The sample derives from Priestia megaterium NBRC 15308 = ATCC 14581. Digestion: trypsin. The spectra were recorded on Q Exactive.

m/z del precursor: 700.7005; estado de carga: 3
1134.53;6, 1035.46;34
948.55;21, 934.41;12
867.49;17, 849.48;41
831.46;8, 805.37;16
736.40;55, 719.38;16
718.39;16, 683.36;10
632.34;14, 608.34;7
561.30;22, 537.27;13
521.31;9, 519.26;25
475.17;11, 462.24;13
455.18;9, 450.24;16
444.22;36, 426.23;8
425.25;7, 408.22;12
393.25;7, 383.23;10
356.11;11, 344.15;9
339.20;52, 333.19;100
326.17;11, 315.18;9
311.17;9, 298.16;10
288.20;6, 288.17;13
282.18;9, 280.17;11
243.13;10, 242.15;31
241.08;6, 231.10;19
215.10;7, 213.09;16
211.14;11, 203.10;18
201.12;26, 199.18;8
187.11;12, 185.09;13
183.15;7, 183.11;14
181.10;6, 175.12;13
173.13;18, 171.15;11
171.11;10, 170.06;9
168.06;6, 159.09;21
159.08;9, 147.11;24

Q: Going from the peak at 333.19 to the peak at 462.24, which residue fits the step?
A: Here the gap is 129.05, a match for glutamate (E) with its residue mass of 129.04.

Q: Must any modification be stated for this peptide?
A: No, none to report.

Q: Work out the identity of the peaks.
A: y2 (333.19) | b7-H2O (736.40) | b3 (339.20) | b8-H2O (849.48) | y3-H2O (444.22) | y8 (1035.46) | LQ internal (242.15) | SL internal (201.12) | y1 (147.11) | y4 (561.30) | b9-H2O (948.55) | imm(W) (159.09) | TE internal (231.10) | TE-CO internal (203.10) | SL-CO internal (173.13) | b8 (867.49) | y6 (805.37) | TE-H2O internal (213.09) | b4-NH3 (450.24) | SL-H2O internal (183.11) | y3 (462.24) | b5-NH3 (537.27) | y7 (934.41) | DV-CO internal (187.11) | PL internal (211.14) | TEED internal (475.17) | EDV internal (344.15) | y2-H2O (315.18) | PLQS internal (426.23) | DV internal (215.10) | PL-CO internal (183.15) | y9 (1134.53)

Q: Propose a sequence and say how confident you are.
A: QPLQSLSLVVTEEDVEWK [0.99]

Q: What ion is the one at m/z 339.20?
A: The identity of the m/z 339.20 peak is b3: the first 3 residues (QPL), charge 1+.

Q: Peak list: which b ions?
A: b3 and b8.